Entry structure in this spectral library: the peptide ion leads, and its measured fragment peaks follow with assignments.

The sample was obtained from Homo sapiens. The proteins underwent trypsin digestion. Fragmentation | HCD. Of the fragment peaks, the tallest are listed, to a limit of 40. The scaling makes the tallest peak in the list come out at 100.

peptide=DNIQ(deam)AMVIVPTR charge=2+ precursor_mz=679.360
143.05 <3%>
175.12 <20%> [y1]
185.06 <16%>
195.04 <8%>
199.11 <4%> [int(PT)]
199.18 <8%>
202.08 <9%> [a2]
212.07 <21%> [b2-H2O]
213.05 <13%> [b2-NH3]
215.14 <4%> [int(IQ(deam)-CO)]
227.18 <5%>
230.08 <100%> [b2]
243.13 <9%> [int(IQ(deam))]
280.13 <10%>
298.14 <17%>
302.15 <4%> [int(AMV)]
311.18 <6%>
313.19 <4%>
314.17 <5%> [int(IQ(deam)A)]
315.17 <7%> [a3]
326.14 <5%> [b3-NH3]
343.16 <17%> [b3]
355.21 <3%> [y3-H2O]
356.19 <22%> [y3-NH3]
373.22 <71%> [y3]
455.18 <6%> [b4-NH3]
455.26 <4%> [y4-NH3]
472.21 <3%>
472.29 <58%> [y4]
498.23 <3%>
526.22 <8%> [b5-NH3]
543.25 <5%> [b5]
585.38 <66%> [y5]
657.26 <6%> [b6-NH3]
674.28 <4%> [b6]
684.44 <48%> [y6]
756.33 <4%> [b7-NH3]
815.48 <39%> [y7]
886.52 <45%> [y8]
1015.57 <32%> [y9]
Match confidence: 0.90

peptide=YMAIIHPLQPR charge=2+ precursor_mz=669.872
110.07 <17%> [immonium H]
136.08 <15%> [immonium Y]
157.13 <5%>
203.08 <4%> [int(MA)]
219.11 <36%>
251.15 <10%> [int(IH)]
255.14 <8%> [y2-NH3]
267.12 <37%> [a2]
269.11 <6%>
272.17 <15%> [y2]
295.11 <47%> [b2]
297.11 <8%>
316.17 <7%> [int(MAI)]
330.19 <5%>
339.20 <9%> [int(PLQ)]
366.15 <60%> [b3]
368.15 <14%>
374.22 <12%> [y6 2+]
374.72 <15%>
400.23 <5%> [y3]
451.24 <14%> [a4]
479.23 <16%> [b4]
487.80 <5%>
513.31 <5%> [y4]
522.82 <5%> [y9 2+]
523.32 <13%>
588.84 <5%>
589.34 <6%>
593.33 <6%>
610.37 <100%> [y5]
729.38 <5%>
730.39 <11%>
747.43 <57%> [y6]
748.43 <73%>
860.51 <32%> [y7]
861.51 <54%>
973.59 <6%> [y8]
974.60 <14%>
1044.63 <11%> [y9]
1045.63 <29%>
Match confidence: 0.99

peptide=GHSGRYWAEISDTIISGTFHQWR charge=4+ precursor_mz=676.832
110.07 <15%> [immonium H]
120.08 <13%> [immonium F]
167.09 <18%> [a2]
175.12 <11%> [y1]
178.06 <22%>
195.09 <49%> [b2]
284.20 <11%>
286.10 <10%>
313.66 <14%> [y4 2+]
361.20 <18%> [y2]
399.19 <12%>
458.22 <13%> [b8 2+]
466.23 <14%> [y7 2+]
489.25 <25%> [y3]
509.75 <28%> [y8 2+]
513.73 <11%> [b9-H2O 2+]
522.74 <50%> [b9 2+]
566.29 <26%> [y9 2+]
579.28 <24%> [b10 2+]
626.32 <37%> [y4]
633.79 <11%>
668.33 <14%>
672.58 <15%> [precursor-NH3 4+]
680.31 <28%> [b12 2+]
721.83 <38%> [b13-H2O 2+]
730.83 <28%> [b13 2+]
773.39 <24%> [y5]
778.87 <14%> [b14-NH3 2+]
837.41 <12%> [y21 3+]
844.39 <12%> [b7]
874.43 <12%> [y6]
915.42 <10%> [b8]
931.45 <38%> [y7]
955.35 <11%>
1000.47 <10%> [y8-H2O]
1018.49 <100%> [y8]
1044.46 <29%> [b9]
1131.57 <47%> [y9]
1165.53 <10%>
1267.59 <11%>
Match confidence: 0.99